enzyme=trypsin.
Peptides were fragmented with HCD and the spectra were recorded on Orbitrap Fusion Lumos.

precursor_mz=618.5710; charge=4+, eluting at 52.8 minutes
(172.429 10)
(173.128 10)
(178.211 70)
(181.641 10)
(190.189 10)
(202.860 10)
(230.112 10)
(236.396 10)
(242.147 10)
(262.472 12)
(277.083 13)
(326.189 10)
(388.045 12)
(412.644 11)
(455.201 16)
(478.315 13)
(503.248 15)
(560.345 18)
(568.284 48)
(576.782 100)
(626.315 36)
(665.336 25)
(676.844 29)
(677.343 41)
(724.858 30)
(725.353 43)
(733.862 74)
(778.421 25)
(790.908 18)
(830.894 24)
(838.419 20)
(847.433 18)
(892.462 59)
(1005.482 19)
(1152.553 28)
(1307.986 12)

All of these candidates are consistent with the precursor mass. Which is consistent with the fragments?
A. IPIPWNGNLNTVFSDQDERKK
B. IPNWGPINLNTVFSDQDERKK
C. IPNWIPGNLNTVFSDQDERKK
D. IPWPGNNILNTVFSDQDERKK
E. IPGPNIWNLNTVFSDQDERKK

B. The b and y ions that match come to 11 for A, 13 for B, 11 for C, 10 for D and 11 for E.

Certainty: fairly high
Fragment annotation: 560.345 (y4), 1005.482 (y8), 503.248 (y8²⁺), 1152.553 (y9), 576.782 (y9²⁺), 626.315 (y10²⁺), 676.844 (y11²⁺), 733.862 (y12²⁺), 847.433 (y14²⁺), 568.284 (b5), 665.336 (b6), 778.421 (b7), 892.462 (b8), 724.858 (y12-H2O²⁺), 725.353 (y12-NH3²⁺), 838.419 (y14-H2O²⁺), 455.201 (int PNWG), 677.343 (y11²⁺ 13C)